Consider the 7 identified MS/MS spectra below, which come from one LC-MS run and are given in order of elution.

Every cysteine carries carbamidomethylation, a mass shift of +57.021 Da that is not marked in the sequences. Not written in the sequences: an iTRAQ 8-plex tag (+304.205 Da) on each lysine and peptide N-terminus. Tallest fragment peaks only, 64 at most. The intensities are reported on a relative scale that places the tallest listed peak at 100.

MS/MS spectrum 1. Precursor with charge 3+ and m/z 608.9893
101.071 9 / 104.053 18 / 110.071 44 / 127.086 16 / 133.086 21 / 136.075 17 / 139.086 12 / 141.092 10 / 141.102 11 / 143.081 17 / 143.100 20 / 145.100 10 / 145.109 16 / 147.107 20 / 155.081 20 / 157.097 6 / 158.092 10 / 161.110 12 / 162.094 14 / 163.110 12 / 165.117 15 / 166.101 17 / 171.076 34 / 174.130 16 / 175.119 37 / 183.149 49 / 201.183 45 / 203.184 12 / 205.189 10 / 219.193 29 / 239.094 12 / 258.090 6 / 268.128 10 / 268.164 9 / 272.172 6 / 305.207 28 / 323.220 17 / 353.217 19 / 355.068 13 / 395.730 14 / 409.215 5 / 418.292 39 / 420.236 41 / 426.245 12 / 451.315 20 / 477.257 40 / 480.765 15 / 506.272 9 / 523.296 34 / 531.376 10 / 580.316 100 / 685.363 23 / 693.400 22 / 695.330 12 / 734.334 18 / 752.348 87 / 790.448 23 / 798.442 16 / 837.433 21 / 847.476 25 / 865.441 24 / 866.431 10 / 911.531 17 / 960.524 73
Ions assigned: 175.119 y1+, 272.172 y2+, 426.245 y4+, 523.296 y5+, 580.316 y6+, 693.400 y7+, 790.448 y8+, 395.730 y8++, 847.476 y9+, 960.524 y10+, 480.765 y10++, 420.236 b1+, 477.257 b2+, 695.330 b4+, 752.348 b5+, 865.441 b6+, 158.092 y1-NH3+, 409.215 y4-NH3+, 506.272 y5-NH3+, 734.334 b5-H2O+, 127.086 int(GP-CO), 143.081 int(P[Oxidation]G-CO), 155.081 int(GP), 171.076 int(P[Oxidation]G), 268.128 int(P[Oxidation]GP), 268.164 int(GPI), 104.053 imm(M)
Peptide call: DGMSGLP[Oxidation]GPIGPPGPR (99%)
Molecular formula: C72[13C]7H129N22[15N]O24S; Calculated monoisotopic mass: 1823.9507 Da; Precursor mass error: -2.5 ppm

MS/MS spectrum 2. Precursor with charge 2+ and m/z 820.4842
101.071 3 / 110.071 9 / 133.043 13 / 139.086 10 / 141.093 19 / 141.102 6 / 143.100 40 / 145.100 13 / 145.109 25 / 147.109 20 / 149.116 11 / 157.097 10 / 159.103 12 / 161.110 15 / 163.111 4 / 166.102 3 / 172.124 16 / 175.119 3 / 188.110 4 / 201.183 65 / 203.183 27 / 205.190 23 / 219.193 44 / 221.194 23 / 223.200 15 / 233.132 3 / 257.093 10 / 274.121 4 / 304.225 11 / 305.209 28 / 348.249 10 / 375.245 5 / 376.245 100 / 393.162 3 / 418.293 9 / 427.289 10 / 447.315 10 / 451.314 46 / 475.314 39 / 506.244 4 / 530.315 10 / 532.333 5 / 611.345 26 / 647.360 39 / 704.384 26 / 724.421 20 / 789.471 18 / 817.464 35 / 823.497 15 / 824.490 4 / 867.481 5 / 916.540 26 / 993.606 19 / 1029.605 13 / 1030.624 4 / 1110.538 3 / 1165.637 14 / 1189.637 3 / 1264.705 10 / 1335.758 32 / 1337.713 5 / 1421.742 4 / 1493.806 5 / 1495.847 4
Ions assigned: 451.314 y1+, 611.345 y2+, 724.421 y3+, 823.497 y4+, 993.606 y6+, 1165.637 y8+, 1264.705 y9+, 376.245 b1+, 475.314 b2+, 532.333 b3+, 647.360 b4+, 704.384 b5+, 817.464 b6+, 916.540 b7+, 1029.605 b8+, 1189.637 b9+, 348.249 a1+, 447.315 a2+, 789.471 a6+, 157.097 int(VG), 274.121 int(LC), 133.043 imm(C(cam)), 305.209 cleaved tag
Peptide call: AVGDGIVLCK (99%)
Molecular formula: C58[13C]14H126N18[15N]2O20S; Calculated monoisotopic mass: 1638.9588 Da; Precursor mass error: -3.0 ppm

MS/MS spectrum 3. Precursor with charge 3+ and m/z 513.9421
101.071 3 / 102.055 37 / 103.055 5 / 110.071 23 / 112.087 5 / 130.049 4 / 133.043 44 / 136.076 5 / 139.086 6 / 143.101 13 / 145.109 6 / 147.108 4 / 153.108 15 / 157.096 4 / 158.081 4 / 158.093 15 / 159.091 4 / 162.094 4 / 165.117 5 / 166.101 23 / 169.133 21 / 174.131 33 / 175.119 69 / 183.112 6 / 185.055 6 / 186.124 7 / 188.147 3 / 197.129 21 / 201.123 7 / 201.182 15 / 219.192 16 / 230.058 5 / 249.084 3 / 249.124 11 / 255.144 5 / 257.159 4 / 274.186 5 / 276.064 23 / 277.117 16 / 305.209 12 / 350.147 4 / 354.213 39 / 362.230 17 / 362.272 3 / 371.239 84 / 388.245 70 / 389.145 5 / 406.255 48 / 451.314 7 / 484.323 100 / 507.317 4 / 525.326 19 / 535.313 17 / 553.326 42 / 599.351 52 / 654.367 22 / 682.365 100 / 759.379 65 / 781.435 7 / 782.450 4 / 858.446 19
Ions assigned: 175.119 y1+, 274.186 y2+, 371.239 y3+, 186.124 y3++, 484.323 y4+, 599.351 y5+, 759.379 y6+, 858.446 y7+, 406.255 b1+, 553.326 b2+, 682.365 b3+, 781.435 b4+, 158.093 y1-NH3+, 257.159 y2-NH3+, 354.213 y3-NH3+, 535.313 b2-H2O+, 525.326 a2+, 654.367 a3+, 169.133 int(PV-CO), 197.129 int(PV), 249.124 int(FE-CO), 276.064 int(CD), 277.117 int(FE), 389.145 int(EVC), 102.055 imm(E), 112.087 imm(R-NH3), 133.043 imm(C(cam)), 305.209 cleaved tag
Peptide call: TFEVCDLPVR (99%)
Molecular formula: C61[13C]7H110N17[15N]O20S; Calculated monoisotopic mass: 1538.8070 Da; Precursor mass error: -1.6 ppm

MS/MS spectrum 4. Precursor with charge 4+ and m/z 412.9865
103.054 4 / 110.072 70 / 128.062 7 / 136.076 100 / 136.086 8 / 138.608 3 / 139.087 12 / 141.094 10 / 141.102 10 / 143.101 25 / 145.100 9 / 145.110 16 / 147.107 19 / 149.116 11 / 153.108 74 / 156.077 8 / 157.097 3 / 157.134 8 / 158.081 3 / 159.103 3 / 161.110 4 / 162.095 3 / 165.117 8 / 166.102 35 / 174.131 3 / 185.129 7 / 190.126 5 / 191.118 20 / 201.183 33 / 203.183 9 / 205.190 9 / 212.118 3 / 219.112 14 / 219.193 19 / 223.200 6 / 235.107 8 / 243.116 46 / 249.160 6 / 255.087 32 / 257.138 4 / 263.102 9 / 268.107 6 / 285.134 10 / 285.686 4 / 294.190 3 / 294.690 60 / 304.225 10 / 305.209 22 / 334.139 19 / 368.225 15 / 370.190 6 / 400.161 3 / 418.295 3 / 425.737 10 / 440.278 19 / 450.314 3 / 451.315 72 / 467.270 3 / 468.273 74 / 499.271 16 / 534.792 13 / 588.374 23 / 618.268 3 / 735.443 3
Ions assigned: 451.315 y1+, 588.374 y2+, 294.690 y2++, 735.443 y3+, 368.225 y3++, 425.737 y4++, 499.271 y5++, 534.792 y6++, 468.273 b1+, 440.278 a1+, 157.134 int(IA-CO), 185.129 int(IA), 191.118 int(AF-CO), 219.112 int(AF), 235.107 int(FD-CO), 257.138 int(FH-CO), 263.102 int(FD), 285.134 int(FH), 334.139 int(AFD), 400.161 int(DFH), 110.072 imm(H), 136.076 imm(Y), 305.209 cleaved tag
Peptide call: YIAFDFHK (99%)
Molecular formula: C66[13C]14H117N17[15N]2O18; Calculated monoisotopic mass: 1647.9234 Da; Precursor mass error: -4.0 ppm

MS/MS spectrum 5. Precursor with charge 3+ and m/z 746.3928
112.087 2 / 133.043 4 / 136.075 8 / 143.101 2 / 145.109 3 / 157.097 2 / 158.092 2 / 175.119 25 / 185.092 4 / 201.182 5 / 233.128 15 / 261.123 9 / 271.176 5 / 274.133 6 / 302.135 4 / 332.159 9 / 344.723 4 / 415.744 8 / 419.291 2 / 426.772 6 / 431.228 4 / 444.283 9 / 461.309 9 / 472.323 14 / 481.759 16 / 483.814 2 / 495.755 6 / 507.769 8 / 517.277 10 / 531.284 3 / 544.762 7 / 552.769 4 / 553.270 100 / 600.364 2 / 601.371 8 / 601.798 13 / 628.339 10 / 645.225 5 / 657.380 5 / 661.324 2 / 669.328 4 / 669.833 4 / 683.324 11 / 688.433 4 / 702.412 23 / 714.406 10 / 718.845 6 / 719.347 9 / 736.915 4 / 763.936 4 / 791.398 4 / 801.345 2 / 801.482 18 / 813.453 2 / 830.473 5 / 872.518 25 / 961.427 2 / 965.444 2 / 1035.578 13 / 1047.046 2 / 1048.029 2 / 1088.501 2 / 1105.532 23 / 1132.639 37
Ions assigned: 175.119 y1+, 472.323 y4+, 601.371 y5+, 702.412 y6+, 801.482 y7+, 872.518 y8+, 1035.578 y9+, 1132.639 y10+, 461.309 b1+, 830.473 b5+, 415.744 b5++, 495.755 b6++, 1105.532 b7+, 553.270 b7++, 601.798 b8++, 683.324 b9++, 718.845 b10++, 158.092 y1-NH3+, 271.176 y2-NH3+, 813.453 b5-NH3+, 1088.501 b7-NH3+, 544.762 b7-NH3++, 157.097 int(PS-CO), 185.092 int(PS), 233.128 int(PY-CO), 261.123 int(PY), 302.135 int(TEA), 332.159 int(PYA), 431.228 int(PYAV), 645.225 int(PSANCD), 112.087 imm(R-NH3), 133.043 imm(C(cam)), 136.075 imm(Y), 719.347 b10++ iso1
Peptide call: RPSANCDPYAVTEALIR (99%)
Molecular formula: C89[13C]7H157N28[15N]O30S; Calculated monoisotopic mass: 2236.1577 Da; Precursor mass error: -0.5 ppm

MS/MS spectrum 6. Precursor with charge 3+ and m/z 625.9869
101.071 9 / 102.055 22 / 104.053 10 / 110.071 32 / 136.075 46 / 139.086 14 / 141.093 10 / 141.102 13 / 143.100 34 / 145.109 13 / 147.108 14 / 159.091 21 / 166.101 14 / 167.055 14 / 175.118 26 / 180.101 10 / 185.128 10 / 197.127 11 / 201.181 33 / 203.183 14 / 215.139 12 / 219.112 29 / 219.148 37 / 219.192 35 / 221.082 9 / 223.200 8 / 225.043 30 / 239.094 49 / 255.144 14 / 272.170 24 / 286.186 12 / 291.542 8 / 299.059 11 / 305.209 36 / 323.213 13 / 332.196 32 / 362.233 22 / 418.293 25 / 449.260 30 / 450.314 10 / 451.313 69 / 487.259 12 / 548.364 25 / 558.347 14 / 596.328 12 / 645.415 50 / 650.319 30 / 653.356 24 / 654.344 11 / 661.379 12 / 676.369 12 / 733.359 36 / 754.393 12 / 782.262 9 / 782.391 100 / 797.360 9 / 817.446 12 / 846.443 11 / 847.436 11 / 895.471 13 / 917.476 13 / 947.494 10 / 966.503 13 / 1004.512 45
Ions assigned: 175.118 y1+, 272.170 y2+, 487.259 y4+, 650.319 y5+, 797.360 y6+, 362.233 b1+, 449.260 b2+, 596.328 b3+, 653.356 b4+, 782.391 b5+, 895.471 b6+, 966.503 b7+, 255.144 y2-NH3+, 733.359 y6-CH4SO+, 846.443 y7-CH4SO+, 917.476 y8-CH4SO+, 754.393 a5+, 102.055 imm(E), 104.053 imm(M), 136.075 imm(Y), 305.209 cleaved tag
Peptide call: GSFGELALM[Oxidation]YNTPR (99%)
Molecular formula: C76[13C]7H130N21[15N]O25S; Calculated monoisotopic mass: 1874.9503 Da; Precursor mass error: -6.1 ppm

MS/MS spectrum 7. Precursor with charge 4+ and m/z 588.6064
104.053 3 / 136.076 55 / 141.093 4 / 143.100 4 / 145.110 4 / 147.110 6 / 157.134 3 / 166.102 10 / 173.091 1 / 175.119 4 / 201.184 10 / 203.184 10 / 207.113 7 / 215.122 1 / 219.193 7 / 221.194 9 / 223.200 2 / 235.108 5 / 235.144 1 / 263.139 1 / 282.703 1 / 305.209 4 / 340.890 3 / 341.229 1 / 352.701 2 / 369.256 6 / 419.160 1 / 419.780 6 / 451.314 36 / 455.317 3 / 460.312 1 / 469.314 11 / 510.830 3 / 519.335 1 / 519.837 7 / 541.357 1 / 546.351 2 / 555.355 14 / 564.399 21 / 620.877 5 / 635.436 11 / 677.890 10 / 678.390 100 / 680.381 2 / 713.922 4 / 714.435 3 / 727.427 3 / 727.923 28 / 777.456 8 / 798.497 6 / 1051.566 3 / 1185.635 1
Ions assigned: 451.314 y1+, 564.399 y2+, 282.703 y2++, 635.436 y3+, 798.497 y4+, 369.256 b1++, 419.780 b2++, 469.314 b3++, 519.837 b4++, 555.355 b5++, 620.877 b6++, 678.390 b7++, 727.923 b8++, 777.456 b9++, 460.312 b3-H2O++, 510.830 b4-H2O++, 546.351 b5-H2O++, 173.091 int(TA), 207.113 int(YA-CO), 235.108 int(YA), 235.144 int(VY-CO), 263.139 int(VY), 419.160 int(TAMD), 104.053 imm(M), 136.076 imm(Y), 305.209 cleaved tag
Peptide call: KTVTAMDVVYALK (99%)
Molecular formula: C86[13C]21H183N24[15N]3O28S; Calculated monoisotopic mass: 2350.4062 Da; Precursor mass error: -4.1 ppm

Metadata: Digest: trypsin. The peptides were measured on Q Exactive.